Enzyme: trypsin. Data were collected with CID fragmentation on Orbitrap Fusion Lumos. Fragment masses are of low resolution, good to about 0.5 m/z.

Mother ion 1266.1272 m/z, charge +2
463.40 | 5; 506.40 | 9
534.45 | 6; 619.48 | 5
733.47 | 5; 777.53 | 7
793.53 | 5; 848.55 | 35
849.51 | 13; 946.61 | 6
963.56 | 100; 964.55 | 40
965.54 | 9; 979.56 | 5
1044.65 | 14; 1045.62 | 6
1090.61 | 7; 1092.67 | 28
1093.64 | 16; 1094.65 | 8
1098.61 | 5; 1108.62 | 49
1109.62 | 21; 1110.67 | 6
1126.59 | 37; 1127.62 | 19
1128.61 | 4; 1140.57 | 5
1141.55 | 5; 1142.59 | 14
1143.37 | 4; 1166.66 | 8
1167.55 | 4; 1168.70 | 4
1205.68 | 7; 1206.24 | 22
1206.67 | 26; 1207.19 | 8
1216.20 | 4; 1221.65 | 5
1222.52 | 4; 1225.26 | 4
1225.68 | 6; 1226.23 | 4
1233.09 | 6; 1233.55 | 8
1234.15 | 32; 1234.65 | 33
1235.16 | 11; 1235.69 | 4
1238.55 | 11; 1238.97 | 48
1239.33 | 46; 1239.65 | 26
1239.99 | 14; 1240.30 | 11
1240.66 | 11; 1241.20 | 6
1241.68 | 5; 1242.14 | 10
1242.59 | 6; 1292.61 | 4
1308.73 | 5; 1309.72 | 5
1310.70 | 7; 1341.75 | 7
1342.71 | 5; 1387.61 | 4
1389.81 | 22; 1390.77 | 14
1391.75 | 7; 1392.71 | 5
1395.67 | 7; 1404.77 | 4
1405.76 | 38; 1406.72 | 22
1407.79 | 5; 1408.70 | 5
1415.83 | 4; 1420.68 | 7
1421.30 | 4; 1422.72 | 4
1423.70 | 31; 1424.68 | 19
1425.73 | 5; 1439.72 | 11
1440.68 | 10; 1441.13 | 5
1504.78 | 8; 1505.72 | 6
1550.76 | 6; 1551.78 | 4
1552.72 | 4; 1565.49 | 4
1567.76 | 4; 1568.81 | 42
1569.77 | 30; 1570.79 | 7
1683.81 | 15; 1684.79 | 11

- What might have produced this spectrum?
  [+229.1629]-FELNDDYPSLPSM[+15.9949]GWASK[+229.1629] - 99%

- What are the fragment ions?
  463.40 [y2]; 534.45 [y3]; 777.53 [y5]; 1108.62 [y8]; 1221.65 [y9]; 1308.73 [y10]; 1405.76 [y11]; 1568.81 [y12]; 1683.81 [y13]; 506.40 [b2]; 619.48 [b3]; 733.47 [b4]; 848.55 [b5]; 963.56 [b6]; 1126.59 [b7]; 1310.70 [b9]; 1423.70 [b10]; 1090.61 [y8-H2O]; 1550.76 [y12-H2O]; 946.61 [b6-NH3]; 1205.68 [b8-H2O]; 1206.67 [b8-NH3]; 1292.61 [b9-H2O]; 1098.61 [a7]; 849.51 [b5 iso1]; 964.55 [b6 iso1]; 1127.62 [b7 iso1]; 1222.52 [y9 iso1]; 1424.68 [b10 iso1]; 1569.77 [y12 iso1]; 1684.79 [y13 iso1]

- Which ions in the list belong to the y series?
  y2, y3, y5, y8, y9, y10, y11, y12 and y13.